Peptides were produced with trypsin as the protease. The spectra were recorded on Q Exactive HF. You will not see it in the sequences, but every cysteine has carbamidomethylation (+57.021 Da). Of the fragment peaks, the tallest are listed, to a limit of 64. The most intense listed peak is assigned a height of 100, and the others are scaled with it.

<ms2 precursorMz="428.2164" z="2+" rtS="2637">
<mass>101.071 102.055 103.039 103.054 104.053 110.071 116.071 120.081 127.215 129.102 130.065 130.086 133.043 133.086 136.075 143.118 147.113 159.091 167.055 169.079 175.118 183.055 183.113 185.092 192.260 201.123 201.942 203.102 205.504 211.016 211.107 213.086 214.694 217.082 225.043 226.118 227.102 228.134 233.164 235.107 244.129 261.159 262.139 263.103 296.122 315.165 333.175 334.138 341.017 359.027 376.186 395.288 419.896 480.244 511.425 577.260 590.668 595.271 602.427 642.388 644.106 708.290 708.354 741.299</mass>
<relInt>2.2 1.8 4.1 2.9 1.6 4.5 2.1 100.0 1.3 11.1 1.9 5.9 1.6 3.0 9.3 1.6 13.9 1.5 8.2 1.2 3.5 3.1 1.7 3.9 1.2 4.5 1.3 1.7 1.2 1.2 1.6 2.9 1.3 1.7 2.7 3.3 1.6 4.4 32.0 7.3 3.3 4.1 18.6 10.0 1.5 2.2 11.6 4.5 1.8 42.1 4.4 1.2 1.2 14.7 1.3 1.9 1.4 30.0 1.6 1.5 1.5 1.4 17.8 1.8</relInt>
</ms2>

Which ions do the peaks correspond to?
y1 = 147.11 | y2 = 262.14 | y3 = 333.18 | y4 = 480.24 | y5 = 595.27 | y6 = 708.35 | b2 = 261.16 | b3 = 376.19 | y1-H2O = 129.10 | y1-NH3 = 130.09 | y2-H2O = 244.13 | y3-H2O = 315.17 | y5-H2O = 577.26 | a2 = 233.16 | DF-CO internal = 235.11 | DF internal = 263.10 | DFA internal = 334.14 | immonium F = 120.08

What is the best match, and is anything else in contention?
FLDFADK, firm

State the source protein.
Transgelin (LOC116290234, A0A6P8HBT5, Actinia tenebrosa), residues 91 to 97.

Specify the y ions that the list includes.
y1, y2, y3, y4, y5 and y6.

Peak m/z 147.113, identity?
The peak at m/z 147.113 is assigned to y1, which represents the last residue (K), charge 1+.

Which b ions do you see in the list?
b2 and b3.